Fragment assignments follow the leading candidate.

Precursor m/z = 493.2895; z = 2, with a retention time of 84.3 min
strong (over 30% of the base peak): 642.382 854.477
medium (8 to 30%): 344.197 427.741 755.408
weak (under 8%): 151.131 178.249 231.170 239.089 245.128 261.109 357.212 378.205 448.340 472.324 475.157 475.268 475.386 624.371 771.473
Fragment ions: 231.170 is y2; 642.382 is y7; 245.128 is b2; 344.197 is b3; 755.408 is b8; 854.477 is b9; 624.371 is y7-H2O; 357.212 is SGLV internal
Sequence: FPVPGSGLVL
Probability: 90%
Also possible: none
Calculated monoisotopic mass: 984.5644 Da | Error: +0.0 ppm | Matched intensity: 82% | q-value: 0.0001 | Residues the ladder does not order: F1-P2, P4-L8

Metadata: Sampled organism(s): Homo sapiens. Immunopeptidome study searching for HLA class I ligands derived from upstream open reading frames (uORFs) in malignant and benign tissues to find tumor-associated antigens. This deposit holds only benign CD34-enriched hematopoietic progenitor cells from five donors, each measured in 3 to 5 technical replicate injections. Sample conditions: material: CD34-enriched hematopoietic progenitor cells from mobilized blood; clinical group: benign (no hematological malignancy); extract: HLA class I peptides (W6/32 immunoaffinity); method: nano-LC-MS/MS, Orbitrap Fusion Lumos, CID, positive. Protease: none. Peptides were fragmented with CID.